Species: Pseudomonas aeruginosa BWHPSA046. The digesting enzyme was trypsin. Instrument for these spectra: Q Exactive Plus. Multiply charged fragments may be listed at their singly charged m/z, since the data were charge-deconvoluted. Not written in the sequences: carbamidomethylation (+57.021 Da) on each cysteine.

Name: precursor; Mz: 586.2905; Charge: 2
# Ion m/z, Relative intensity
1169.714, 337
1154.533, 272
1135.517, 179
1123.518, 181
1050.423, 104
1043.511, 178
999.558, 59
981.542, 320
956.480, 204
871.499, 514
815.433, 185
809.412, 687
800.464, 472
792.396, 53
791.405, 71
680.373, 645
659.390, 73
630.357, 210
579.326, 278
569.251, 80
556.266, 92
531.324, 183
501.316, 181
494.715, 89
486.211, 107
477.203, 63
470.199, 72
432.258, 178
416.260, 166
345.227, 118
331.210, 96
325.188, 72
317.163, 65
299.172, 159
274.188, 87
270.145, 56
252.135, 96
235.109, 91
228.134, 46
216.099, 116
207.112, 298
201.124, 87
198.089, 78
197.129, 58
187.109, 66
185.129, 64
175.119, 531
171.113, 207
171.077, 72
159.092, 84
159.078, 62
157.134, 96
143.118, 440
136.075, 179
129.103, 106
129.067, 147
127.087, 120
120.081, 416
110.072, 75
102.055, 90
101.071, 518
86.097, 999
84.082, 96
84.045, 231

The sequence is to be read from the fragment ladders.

At charge 2+, a precursor m/z of 586.2905 gives a neutral mass of 1170.566 Da.

y series, C-terminal end first, starting from the mass of water plus a proton (19.018):
y1 175.119: +156.101 = R
y3 345.227: +170.108 = a gap, perhaps A + V, or G + L/I
y4 416.260: +71.033 = A
y5 579.326: +163.066 = Y
y6 680.373: +101.047 = T
y7 809.412: +129.039 = E
y8 956.480: +147.068 = F
y9 1043.511: +87.031 = S
Going from the last y ion to the whole peptide (MH+): 128.06 = a gap, perhaps Q, or A + G

b ladder, starting at 1.007 for a proton, read from the N-terminus:
b? 129.067: +128.060 = a gap, perhaps Q, or A + G
b? 216.099: +87.032 = S

These singly charged ions give only part of the sequence: [128.060]SFETYA[170.108]R.

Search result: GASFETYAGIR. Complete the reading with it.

128.060: GA, 128.059 by calculation
170.108: GI, 170.106 by calculation
Its calculated mass is 1170.567 Da, and the precursor gives 1170.566.

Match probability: 99%
Labelled peaks: 84.045 (immonium E-H2O) | 86.097 (immonium L/I) | 101.071 (a2) | 102.055 (immonium E) | 120.081 (immonium F) | 129.067 (b2) | 136.075 (immonium Y) | 143.118 (int GI-CO) | 159.078 (int AS) | 171.113 (int GI) | 175.119 (y1) | 198.089 (b3-H2O) | 207.112 (int SF-CO) | 216.099 (b3) | 235.109 (int SF) | 345.227 (y3) | 416.260 (y4) | 579.326 (y5) | 680.373 (y6) | 791.405 (y7-H2O) | 792.396 (y7-NH3) | 809.412 (y7) | 956.480 (y8) | 1043.511 (y9)